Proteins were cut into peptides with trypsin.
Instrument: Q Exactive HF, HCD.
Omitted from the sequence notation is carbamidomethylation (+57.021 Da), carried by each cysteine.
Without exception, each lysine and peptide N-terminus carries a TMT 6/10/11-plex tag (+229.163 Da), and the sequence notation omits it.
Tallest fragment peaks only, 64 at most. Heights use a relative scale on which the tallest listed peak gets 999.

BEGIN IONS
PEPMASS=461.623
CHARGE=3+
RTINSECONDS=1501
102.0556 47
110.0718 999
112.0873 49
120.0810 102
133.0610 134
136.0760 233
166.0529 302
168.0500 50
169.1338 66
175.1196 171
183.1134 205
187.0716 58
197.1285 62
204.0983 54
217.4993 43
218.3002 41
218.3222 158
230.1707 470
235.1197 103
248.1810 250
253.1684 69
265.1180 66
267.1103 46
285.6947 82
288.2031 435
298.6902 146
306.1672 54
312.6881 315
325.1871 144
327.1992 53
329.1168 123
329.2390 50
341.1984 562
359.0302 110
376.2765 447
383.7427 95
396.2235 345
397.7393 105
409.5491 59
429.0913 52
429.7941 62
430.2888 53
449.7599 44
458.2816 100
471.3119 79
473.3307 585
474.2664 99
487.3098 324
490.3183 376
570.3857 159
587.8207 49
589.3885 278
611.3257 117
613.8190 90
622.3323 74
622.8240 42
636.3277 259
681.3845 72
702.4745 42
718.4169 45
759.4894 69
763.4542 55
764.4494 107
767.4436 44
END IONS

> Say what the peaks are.
376.2765 y1 +K, 490.3183 y2 +N, 589.3885 y3 +V, 702.4745 y4 +L, 759.4894 y5 +G, 430.2888 b2 +SL, 487.3098 b3 +G, 312.6881 b4²⁺ +H, 681.3845 b5 +G, 341.1984 b5²⁺, 397.7393 b6²⁺ +L, 110.0718 immonium H, 230.1707 whole tag

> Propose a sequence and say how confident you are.
SLGHGLVNK
Est. probability: 99%

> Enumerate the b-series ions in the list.
b2, b3, b4, b5 and b6.

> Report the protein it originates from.
WD repeat domain 36 (Wdr36, F1MA04), residues 364 to 372.

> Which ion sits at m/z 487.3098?
The signal at m/z 487.3098 is annotated b3: the first 3 residues (SLG), charge 1+.